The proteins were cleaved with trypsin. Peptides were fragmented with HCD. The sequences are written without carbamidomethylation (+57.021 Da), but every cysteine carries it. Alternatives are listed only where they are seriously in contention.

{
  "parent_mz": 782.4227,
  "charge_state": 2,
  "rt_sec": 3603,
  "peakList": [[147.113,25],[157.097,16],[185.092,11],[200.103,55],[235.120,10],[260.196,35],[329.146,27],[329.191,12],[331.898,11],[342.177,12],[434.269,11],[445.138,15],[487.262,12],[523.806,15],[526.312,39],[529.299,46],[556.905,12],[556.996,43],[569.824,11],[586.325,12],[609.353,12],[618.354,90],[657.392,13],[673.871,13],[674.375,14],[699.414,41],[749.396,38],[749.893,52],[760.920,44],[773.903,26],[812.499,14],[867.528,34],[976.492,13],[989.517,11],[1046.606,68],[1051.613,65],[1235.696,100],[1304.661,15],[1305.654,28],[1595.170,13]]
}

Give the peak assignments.
147.11: y1; 157.10: internal PS-CO; 185.09: internal PS; 200.10: b2; 260.20: y2; 329.15: b3; 434.27: y8++; 526.31: y10++; 529.30: y5; 569.82: y11++; 609.35: y12-H2O++; 618.35: y12++; 657.39: y6; 673.87: y13-H2O++; 674.38: y13-H2O++ M+1; 773.90: p-NH3++; 867.53: y8; 1051.61: y10; 1235.70: y12; 1304.66: b13

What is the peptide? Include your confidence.
(+43.01)-GVEPSPSPIKPGDIK, 99%

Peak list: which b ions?
b2, b3 and b13.

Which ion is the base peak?
You are looking at y12 at m/z 1235.696, which corresponds to the last 12 residues (PSPSPIKPGDIK), charge 1+.

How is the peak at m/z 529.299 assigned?
m/z: 529.299 | Ion: y5 | Description: the last 5 residues (PGDIK), charge 1+

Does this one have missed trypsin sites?
No.